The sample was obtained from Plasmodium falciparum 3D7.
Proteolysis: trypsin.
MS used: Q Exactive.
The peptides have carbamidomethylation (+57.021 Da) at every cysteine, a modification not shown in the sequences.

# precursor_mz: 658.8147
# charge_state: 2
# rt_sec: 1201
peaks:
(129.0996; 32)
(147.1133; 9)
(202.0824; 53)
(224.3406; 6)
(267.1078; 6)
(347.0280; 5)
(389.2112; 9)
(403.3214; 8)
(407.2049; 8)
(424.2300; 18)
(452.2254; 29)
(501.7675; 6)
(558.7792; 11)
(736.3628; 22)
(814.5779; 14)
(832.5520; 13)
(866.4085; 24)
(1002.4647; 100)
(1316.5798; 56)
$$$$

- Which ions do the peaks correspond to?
  y1 at 147.1133 | b2 at 202.0824 | internal-HE at 267.1078 | y3 at 389.2112 | a4 at 424.2300 | b4 at 452.2254 | y6 at 736.3628 | y8 at 1002.4647

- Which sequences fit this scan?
  SNIHEAFENQK
Match confidence: near certain, 99%

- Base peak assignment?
  m/z 1002.4647, ion y8, the last 8 residues (HEAFENQK), charge 1+.

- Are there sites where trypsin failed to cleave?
  Count: 0.

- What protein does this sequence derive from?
  EF-hand calcium-binding domain-containing protein, putative (PF3D7_1463900, Q8IKJ8), residues 401 to 411.